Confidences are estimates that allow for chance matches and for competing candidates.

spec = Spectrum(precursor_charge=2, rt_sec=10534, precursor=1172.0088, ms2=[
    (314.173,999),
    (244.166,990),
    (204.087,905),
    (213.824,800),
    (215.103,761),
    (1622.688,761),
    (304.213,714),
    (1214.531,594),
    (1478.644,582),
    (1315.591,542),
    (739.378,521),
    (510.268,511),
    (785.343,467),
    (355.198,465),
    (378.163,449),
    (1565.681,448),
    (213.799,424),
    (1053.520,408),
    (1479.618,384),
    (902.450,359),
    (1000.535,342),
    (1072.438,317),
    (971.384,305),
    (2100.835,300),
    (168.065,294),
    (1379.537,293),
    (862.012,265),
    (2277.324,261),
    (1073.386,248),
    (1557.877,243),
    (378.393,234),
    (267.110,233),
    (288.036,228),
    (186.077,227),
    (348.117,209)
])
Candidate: VDVYDEGSYTC[Carboxymethyl]SVQTQHEPK (high)
PTMs: carboxymethylation on C11; Chemical formula: C99H147N25O39S; Mass error: +0.9 ppm; Share of listed intensity explained: 51%; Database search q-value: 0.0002; Observed mass: 2342.003 Da
Matched peaks:
  314.173 b(3)
  244.166 y(2)
  215.103 b(2)
  1622.688 y(14)
  1214.531 y(10)
  1478.644 y(12)
  1315.591 y(11)
  739.378 y(6)
  510.268 y(4)
  355.198 y(3)-H2O
  378.163 int. DVY
  1565.681 y(13)
  1053.520 y(9)
  267.110 int. HE

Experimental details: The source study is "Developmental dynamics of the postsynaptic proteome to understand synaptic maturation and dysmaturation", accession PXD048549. Organisms in this study: Callithrix jacchus and Mus musculus. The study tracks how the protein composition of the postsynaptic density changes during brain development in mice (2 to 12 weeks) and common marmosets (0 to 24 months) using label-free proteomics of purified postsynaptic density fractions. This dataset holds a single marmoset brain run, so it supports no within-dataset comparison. Sample conditions: health: normal; time: adult; extract: postsynaptic density fraction. Digestion protease: trypsin. How were the spectra acquired? On Q Exactive HF-X, using HCD.